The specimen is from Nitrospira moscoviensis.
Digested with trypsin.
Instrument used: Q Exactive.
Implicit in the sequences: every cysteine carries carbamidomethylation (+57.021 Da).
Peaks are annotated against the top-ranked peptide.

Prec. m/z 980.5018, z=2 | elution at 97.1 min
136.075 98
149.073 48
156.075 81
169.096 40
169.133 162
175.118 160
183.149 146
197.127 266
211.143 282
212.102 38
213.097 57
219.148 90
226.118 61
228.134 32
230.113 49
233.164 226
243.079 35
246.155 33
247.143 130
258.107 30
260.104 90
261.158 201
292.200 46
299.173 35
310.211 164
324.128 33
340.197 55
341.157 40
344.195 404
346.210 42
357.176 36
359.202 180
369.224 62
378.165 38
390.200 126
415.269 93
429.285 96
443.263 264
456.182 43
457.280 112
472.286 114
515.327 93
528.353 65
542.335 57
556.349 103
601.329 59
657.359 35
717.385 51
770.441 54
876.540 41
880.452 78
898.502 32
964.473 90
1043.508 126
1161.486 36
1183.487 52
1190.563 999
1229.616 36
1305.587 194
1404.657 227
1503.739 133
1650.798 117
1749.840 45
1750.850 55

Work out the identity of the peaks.
* 1190.563 = y10
* 344.195 = PVF internal
* 211.143 = b2
* 197.127 = PV internal
* 443.263 = PVFV internal
* 1404.657 = y12
* 1305.587 = y11
* 359.202 = y3
* 310.211 = b3
* 169.133 = PV-CO internal
* 175.118 = y1
* 183.149 = a2
* 1503.739 = y13
* 247.143 = VF internal
* 1650.798 = y14
* 472.286 = y4
* 457.280 = b4
* 556.349 = b5
* 429.285 = a4
* 964.473 = y8
* 219.148 = VF-CO internal
* 528.353 = a5
* 601.329 = y5
* 542.335 = PVFVV internal
* 770.441 = b7
* 292.200 = b3-H2O
* 346.210 = VFV internal
* 657.359 = PVFVVD internal

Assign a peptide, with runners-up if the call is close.
1. IPVFVVDPESFEEIPSR, probability 0.99